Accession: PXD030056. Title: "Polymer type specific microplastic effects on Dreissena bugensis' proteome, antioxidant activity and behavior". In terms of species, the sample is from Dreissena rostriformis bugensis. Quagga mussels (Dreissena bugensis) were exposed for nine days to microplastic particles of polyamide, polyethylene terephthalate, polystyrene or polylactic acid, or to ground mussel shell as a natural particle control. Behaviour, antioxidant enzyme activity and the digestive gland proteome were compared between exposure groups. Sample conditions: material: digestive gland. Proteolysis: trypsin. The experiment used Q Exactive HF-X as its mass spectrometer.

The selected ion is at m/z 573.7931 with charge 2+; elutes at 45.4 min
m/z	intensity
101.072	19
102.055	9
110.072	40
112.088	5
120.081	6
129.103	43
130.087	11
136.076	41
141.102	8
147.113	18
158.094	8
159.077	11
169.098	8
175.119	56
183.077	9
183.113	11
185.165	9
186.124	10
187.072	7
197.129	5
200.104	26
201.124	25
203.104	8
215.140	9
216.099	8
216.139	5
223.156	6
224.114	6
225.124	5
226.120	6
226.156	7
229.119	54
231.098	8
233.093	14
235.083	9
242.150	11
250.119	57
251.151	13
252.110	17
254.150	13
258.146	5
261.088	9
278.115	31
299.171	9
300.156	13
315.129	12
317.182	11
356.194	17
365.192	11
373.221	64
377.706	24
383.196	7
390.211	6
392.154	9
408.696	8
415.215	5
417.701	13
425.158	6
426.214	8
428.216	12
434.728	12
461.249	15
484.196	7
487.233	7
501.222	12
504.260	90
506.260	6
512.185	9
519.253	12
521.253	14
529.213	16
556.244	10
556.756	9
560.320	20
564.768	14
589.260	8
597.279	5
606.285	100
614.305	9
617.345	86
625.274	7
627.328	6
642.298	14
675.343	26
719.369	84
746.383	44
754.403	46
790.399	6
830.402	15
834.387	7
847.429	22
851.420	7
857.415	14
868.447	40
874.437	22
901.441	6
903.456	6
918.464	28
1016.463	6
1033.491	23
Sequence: LN(+0.98)AQISNTER, probability 99%
Modified residues: deamidation on N2; Error: +3.5 ppm; Matched intensity: 29%; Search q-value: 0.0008; Protein match: Bifunctional coenzyme A synthase (DPMN_009366, A0A9D4S023); Residues: 505-514
Labelled peaks:
101.07 immonium Q
102.06 immonium E
112.09 immonium R-17
158.09 y1-17
175.12 y1
201.12 a2
229.12 b2
300.16 b3
315.13 internal N(+0.98)AQ
415.22 y7-18^2
428.22 b4
519.25 y4
589.26 y5-17
606.29 y5
719.37 y6
830.40 y7-17
847.43 y7
901.44 y8-17
918.46 y8
1016.46 y9-17
1033.49 y9